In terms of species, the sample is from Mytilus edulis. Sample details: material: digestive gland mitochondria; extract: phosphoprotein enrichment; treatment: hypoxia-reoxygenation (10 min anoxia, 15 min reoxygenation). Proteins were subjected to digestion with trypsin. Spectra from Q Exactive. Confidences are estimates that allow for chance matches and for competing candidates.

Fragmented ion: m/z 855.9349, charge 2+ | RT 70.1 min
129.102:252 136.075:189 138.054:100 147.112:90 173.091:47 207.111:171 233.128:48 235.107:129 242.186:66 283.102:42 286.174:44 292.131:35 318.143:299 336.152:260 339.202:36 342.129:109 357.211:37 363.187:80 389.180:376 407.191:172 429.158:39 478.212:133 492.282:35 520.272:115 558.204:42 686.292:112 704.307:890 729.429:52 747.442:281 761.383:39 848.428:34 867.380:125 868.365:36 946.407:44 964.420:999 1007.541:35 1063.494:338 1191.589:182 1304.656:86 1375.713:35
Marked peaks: y(1) +K 147.112, y(3) +SE 363.187, y(4) +D 478.212, y(6) +PE 704.307, y(7) +Y 867.380, y(8) +P 964.420, y(9) +V 1063.494, y(10) +K 1191.589, y(11) +L 1304.656, y(12) +A 1375.713, b(2) +AY 235.107, b(3) +T 336.152, b(4) +A 407.191, b(5) +L 520.272, b(7) +KV 747.442, b(9) +PY 1007.541, y(1)-H2O 129.102, y(6)-H2O 686.292, y(8)-H2O 946.407, b(3)-H2O 318.143, b(4)-H2O 389.180, b(7)-H2O 729.429, a(2) 207.111, a(5) 492.282, TA internal 173.091, LK internal 242.186, TAL internal 286.174, PED internal 342.129, PEDS internal 429.158, PEDSE internal 558.204, imm Y 136.075
Best candidate: AYTALKVPYPEDSEK
Match confidence: confident, 99%
Matched intensity: 93%
Backbone bonds with an ion: 11 of 14
Species: Mytilus edulis
Neutral mass: 1709.855 Da